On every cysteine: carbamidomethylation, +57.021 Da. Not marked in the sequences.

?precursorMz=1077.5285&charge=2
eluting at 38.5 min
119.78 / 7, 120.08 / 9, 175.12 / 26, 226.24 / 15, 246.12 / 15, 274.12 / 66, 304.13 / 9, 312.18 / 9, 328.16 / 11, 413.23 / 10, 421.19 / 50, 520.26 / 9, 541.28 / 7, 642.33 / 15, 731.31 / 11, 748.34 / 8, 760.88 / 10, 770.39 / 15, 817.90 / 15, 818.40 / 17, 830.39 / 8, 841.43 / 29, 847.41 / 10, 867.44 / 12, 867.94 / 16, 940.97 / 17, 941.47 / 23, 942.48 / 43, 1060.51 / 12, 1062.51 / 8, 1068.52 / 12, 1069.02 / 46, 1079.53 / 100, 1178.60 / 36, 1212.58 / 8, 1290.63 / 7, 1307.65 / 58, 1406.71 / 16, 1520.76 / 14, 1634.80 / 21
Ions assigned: y1 +R = 175.12, y2 +H = 312.18, y3 +T = 413.23, y4 +Q = 541.28, y5 +T = 642.33, y6 +Q = 770.39, y7 +A = 841.43, y8 +T = 942.48, y9 +H = 1079.53, y10 +V = 1178.60, y11 +E = 1307.65, y12 +V = 1406.71, y13 +N = 1520.76, y13(2+) = 760.88, y14 +N = 1634.80, y14(2+) = 817.90, y15(2+) +V = 867.44, y16(2+) +F = 940.97, b2 +SW = 274.12, b3 +F = 421.19, b4 +V = 520.26, b6 +NN = 748.34, b7 +V = 847.41, b10 +EVH = 1212.58, y9-NH3 = 1062.51, b6-NH3 = 731.31, b7-NH3 = 830.39, a2 = 246.12, precursor-H2O(2+) = 1068.52, precursor-NH3(2+) = 1069.02, int. VNN = 328.16, immonium F = 120.08, y14(2+) M+1 = 818.40, y15(2+) M+1 = 867.94, y16(2+) M+1 = 941.47
Best hit: SWFVNNVEVHTAQTQTHR 99%
PTMs: none; Molecular formula: C94H140N30O29; Monoisotopic mass: 2153.0402 Da; Bond coverage: 16 of 17; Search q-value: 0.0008; Termini: one end was not made by the enzyme

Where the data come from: organism=Homo sapiens. Conditions of this sample: material: spinal cord. The proteins underwent trypsin digestion. The instrument in this experiment was Orbitrap Exploris 480; ions were fragmented by HCD.